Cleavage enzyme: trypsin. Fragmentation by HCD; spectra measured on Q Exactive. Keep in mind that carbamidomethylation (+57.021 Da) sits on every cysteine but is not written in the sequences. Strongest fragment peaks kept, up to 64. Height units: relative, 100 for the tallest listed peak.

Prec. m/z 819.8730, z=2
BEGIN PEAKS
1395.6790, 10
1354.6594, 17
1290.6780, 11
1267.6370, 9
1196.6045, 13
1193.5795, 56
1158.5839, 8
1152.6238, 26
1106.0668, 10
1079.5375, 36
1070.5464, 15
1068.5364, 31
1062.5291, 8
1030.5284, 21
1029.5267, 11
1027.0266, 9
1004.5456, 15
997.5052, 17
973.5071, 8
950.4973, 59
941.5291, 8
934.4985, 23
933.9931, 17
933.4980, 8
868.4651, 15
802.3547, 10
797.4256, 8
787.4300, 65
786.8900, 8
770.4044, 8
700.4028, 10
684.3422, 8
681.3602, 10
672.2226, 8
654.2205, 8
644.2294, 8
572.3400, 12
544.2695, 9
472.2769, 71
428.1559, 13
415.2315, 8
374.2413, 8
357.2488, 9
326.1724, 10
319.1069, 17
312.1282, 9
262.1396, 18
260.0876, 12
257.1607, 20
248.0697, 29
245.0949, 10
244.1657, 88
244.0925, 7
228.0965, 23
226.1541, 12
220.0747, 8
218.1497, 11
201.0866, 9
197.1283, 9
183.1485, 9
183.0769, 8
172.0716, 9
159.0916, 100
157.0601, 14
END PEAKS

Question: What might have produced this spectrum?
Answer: DGSWNEYSQTNLPK
Probability: 0.99

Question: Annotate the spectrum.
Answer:
- 244.17: y2
- 357.25: y3
- 572.34: y5
- 700.40: y6
- 787.43: y7
- 950.50: y8
- 1079.54: y9
- 1193.58: y10
- 260.09: b3
- 226.15: y2-H2O
- 770.40: y7-NH3
- 428.16: b4-H2O
- 672.22: b6-NH3
- 244.09: internal-NE
- 159.09: W immonium

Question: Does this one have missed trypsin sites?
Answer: None present.

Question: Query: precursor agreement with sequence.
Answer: Calculated m/z 819.8734 implies an error of -0.4 ppm.